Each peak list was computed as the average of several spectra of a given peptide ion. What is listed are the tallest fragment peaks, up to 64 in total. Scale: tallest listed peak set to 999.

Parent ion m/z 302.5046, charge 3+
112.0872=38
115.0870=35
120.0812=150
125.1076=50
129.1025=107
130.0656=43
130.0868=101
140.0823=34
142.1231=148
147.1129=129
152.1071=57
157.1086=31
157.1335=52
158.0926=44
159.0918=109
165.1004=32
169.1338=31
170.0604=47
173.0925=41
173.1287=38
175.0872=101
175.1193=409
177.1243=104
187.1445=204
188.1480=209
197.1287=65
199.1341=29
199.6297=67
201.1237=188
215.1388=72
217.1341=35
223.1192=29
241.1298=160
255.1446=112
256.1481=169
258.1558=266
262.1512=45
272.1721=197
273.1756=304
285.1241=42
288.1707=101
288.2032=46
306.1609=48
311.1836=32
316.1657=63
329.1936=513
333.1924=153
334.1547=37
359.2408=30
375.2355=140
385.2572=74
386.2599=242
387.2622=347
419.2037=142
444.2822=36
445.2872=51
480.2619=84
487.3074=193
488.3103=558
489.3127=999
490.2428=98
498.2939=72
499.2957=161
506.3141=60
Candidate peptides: {"TRAPFWK": "98%"}
PTMs: none | Calculated mass: 904.4919 Da | Matched intensity: 23% | Bonds covered: 5 of 6 | Protein match: Molybdopterin synthase catalytic subunit (moaE, P30749) | Residues: 120-126 | Taxon: Escherichia coli | Order taken from the database: T1-R2
Fragment assignments:
147.1129 → y(1)
333.1924 → y(2)
480.2619 → y(3)
258.1558 → b(2)
329.1936 → b(3)
165.1004 → b(3)++
129.1025 → y(1)-H2O
130.0868 → y(1)-NH3
316.1657 → y(2)-NH3
241.1298 → b(2)-NH3
311.1836 → b(3)-H2O
112.0872 → imm R-NH3
120.0812 → imm F
159.0918 → imm W

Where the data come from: Sampled organism(s): Escherichia coli. Dissociation method: HCD.